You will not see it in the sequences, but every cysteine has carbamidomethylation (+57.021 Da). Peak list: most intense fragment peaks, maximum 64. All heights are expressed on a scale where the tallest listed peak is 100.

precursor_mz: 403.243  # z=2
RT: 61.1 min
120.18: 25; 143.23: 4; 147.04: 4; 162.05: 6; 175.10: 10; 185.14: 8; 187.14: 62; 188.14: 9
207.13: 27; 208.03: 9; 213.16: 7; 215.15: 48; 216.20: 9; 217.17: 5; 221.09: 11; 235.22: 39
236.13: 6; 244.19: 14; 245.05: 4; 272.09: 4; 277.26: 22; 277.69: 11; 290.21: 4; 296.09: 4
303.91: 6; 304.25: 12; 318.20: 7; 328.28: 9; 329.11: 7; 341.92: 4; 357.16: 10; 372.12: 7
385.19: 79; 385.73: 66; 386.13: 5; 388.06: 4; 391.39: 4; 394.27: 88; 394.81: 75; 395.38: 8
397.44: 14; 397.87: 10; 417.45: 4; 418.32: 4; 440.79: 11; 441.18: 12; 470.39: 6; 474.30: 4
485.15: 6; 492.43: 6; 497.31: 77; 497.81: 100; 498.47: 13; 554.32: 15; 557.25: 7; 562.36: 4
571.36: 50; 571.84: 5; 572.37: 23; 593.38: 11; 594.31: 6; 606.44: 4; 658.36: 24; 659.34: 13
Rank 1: FSTLLPK
Probability correct: 99%
Modified residues: none | Molecular formula: C39H64N8O10 | Matched intensity: 25% | Protein: NAD(P)-binding domain-containing protein (AB1Y20_003706, A0AB34J5E6) | Location: 370-376 | Precursor neutral mass: 804.471 Da
What each peak is:
mz,ion
394.27,precursor-H2O 2+
571.36,y5
235.22,b2
207.13,a2
658.36,y6
554.32,y5-NH3
244.19,y2
357.16,y3
318.20,b3-H2O
470.39,y4
562.36,b5
147.04,y1

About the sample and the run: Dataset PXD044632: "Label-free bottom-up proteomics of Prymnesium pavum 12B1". The sample was taken from Prymnesium parvum. Recorded for this sample: strain: 12B1; material: lyophilized cell pellet; extract: tryptic peptides (urea/SDS lysate). The digesting enzyme was trypsin. Mass spectrometer Orbitrap Fusion, fragmentation CID. Fragment masses are of low resolution, good to about 0.5 m/z.